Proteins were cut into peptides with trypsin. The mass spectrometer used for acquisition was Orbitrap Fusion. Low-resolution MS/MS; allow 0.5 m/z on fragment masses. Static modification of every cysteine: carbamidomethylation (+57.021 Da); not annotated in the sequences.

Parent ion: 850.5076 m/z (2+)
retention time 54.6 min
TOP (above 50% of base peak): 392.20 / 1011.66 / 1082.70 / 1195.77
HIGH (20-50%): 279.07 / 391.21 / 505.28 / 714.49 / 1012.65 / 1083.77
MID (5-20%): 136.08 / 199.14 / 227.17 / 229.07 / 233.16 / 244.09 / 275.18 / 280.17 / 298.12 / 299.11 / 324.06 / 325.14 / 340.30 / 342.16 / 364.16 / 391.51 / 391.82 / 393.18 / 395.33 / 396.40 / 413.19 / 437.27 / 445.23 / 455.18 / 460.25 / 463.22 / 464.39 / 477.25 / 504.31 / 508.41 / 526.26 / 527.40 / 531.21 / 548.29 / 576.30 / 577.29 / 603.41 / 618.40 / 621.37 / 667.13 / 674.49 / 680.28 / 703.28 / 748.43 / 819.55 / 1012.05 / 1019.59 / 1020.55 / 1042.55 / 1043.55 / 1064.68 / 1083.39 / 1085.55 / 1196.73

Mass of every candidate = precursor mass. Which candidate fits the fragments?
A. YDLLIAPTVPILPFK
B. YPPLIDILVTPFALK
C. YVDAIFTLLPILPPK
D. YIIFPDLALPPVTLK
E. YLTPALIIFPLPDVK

A.

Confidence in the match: 98%
Peak annotations:
279.07 b2
364.16 a3
391.21 y3
392.20 b3
393.18 b3 iso1
477.25 a4
504.31 y4
505.28 b4
618.40 b5
714.49 y6
1011.66 y9
1064.68 y10-H2O
1082.70 y10
1195.77 y11
1196.73 b11